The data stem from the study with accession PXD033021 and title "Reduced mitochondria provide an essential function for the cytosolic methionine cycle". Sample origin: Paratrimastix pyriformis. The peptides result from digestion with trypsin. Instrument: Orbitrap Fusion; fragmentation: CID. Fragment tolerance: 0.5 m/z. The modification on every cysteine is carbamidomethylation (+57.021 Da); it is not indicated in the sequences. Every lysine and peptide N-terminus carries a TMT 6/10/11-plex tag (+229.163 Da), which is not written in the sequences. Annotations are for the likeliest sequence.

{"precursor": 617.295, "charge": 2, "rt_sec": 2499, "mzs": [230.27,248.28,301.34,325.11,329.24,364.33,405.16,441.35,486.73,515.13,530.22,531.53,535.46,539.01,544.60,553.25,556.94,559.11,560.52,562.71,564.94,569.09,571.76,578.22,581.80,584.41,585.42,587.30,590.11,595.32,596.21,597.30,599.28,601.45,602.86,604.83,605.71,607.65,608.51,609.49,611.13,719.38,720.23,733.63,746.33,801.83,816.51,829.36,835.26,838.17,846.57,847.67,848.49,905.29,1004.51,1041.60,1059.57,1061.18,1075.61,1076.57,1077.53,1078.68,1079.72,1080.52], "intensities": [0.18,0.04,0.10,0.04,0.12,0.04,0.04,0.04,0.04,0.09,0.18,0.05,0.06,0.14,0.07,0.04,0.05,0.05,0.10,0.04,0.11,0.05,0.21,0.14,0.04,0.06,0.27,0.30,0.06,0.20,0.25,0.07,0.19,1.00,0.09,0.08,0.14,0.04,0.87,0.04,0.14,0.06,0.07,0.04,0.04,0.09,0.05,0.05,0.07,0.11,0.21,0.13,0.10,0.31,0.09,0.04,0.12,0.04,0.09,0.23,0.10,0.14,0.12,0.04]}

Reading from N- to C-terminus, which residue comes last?
Arginine, R.

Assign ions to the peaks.
301.34,a1
329.24,b1
515.13,b2
559.11,y4
608.51,p-H2O 2+
719.38,y5
835.26,b4
905.29,y6
1041.60,b6-H2O
1059.57,b6

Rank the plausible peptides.
VWCCHSR
Reliability: high, 95%
Alternative assignments: none close

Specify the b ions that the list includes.
b1, b2, b4 and b6.

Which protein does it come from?
Uncharacterized protein (PAPYR_6715, A0ABQ8UEH8), residues 158 to 164.

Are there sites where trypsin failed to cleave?
Missed sites: 0.

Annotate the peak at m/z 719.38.
At m/z 719.38 the ion is y5, which denotes the last 5 residues (CCHSR), charge 1+.